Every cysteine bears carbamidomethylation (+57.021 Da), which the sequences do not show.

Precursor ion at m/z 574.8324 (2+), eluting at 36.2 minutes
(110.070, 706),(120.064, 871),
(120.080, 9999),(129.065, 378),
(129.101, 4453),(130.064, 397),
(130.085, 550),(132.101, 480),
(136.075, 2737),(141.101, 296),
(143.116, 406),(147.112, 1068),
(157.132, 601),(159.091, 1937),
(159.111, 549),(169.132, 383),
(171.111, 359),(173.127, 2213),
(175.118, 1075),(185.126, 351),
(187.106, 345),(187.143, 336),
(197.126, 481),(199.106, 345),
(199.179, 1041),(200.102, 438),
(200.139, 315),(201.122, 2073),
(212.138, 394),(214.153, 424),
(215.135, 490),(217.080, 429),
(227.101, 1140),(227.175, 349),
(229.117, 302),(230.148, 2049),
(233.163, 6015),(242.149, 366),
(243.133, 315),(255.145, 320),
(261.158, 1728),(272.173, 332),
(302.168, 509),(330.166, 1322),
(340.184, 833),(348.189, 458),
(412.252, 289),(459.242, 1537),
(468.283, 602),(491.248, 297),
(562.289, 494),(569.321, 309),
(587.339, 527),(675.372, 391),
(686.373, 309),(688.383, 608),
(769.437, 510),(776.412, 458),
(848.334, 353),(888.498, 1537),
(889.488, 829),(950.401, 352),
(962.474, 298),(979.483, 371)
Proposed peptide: FLSLTKPELT (99%)
Modifications: none
Monoisotopic mass: 1147.6489 Da
Cleavages seen: 6 of 9
Observed mass: 1147.650 Da
Marked peaks:
120.064: y1
120.080: imm F
215.135: y2-H2O
233.163: a2
261.158: b2
302.168: internal-SLT
340.184: internal-PEL
348.189: b3
459.242: y4
569.321: y5-H2O
587.339: y5
688.383: y6
888.498: y8

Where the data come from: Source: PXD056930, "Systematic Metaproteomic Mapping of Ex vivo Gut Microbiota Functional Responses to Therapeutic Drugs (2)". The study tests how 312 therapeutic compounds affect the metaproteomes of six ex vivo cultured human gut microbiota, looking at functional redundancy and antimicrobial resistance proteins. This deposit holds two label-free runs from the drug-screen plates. Experimental condition: organism: human gut metagenome; material: feces (ex vivo cultured gut microbiota). The sample was digested using trypsin. Note that the data were acquired on Orbitrap Exploris 480 with HCD fragmentation.